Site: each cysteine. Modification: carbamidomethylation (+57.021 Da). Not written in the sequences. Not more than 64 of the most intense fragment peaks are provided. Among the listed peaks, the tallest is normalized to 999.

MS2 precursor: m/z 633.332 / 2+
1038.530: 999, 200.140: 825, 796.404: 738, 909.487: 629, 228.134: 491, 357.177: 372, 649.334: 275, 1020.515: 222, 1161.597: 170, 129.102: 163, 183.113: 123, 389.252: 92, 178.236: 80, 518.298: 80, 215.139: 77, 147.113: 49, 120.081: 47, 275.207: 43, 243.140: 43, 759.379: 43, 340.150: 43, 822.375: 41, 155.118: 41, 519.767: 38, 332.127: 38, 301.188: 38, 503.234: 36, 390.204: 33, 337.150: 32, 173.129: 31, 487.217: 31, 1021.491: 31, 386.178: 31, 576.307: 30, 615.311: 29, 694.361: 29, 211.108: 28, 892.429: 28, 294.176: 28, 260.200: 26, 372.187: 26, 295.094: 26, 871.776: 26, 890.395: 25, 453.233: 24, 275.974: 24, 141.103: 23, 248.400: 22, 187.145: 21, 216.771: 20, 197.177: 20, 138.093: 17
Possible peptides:
- NLELFMENKK, 0.99
Modifications: none
Intensity explained: 81%
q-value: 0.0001
Order not fixed by the main ion series: none
Peak annotations: 120.081: imm F | 129.102: y1-H2O | 147.113: y1 | 200.140: a2 | 211.108: b2-NH3 | 228.134: b2 | 275.207: y2 | 340.150: b3-NH3 | 357.177: b3 | 372.187: ENK internal | 389.252: y3 | 390.204: ELF internal | 453.233: b4-NH3 | 518.298: y4 | 519.767: y8++ | 576.307: y9++ | 649.334: y5 | 796.404: y6 | 909.487: y7 | 1020.515: y8-H2O | 1021.491: y8-NH3 | 1038.530: y8

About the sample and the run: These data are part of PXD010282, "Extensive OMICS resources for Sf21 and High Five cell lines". Species in the dataset: Spodoptera frugiperda and Trichoplusia ni. Recorded for this sample: strain: High Five; material: cells; extract: tryptic peptides, high pH reversed-phase prefractionated; method: MaxQuant Andromeda peak list, HCD FTMS. The sample was digested using trypsin. Fragments with a clear isotope pattern were recalculated as singly charged ions.